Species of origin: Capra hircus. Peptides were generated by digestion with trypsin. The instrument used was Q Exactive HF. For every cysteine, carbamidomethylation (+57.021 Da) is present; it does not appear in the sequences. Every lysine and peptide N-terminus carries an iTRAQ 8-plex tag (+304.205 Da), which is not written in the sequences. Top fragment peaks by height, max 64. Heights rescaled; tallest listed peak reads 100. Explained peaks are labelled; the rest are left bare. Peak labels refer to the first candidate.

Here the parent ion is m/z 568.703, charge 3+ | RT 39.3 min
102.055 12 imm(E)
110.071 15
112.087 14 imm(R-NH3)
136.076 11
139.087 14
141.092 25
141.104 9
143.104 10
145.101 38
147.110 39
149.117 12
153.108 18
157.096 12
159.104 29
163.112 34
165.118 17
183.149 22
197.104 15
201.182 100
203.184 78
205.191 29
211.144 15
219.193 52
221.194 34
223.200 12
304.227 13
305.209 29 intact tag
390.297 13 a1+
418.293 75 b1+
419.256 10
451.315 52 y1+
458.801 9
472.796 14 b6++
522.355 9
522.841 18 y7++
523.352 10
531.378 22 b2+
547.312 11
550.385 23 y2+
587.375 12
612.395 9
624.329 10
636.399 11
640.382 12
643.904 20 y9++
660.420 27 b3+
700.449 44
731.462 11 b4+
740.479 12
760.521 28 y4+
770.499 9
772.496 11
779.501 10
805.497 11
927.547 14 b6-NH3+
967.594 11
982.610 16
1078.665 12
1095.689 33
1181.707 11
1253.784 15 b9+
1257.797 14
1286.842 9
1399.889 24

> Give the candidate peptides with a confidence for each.
LLEAGRPIVK (confidence 99%)

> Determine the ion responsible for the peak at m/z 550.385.
m/z 550.385, ion y2+, the last 2 residues (VK), charge 1+.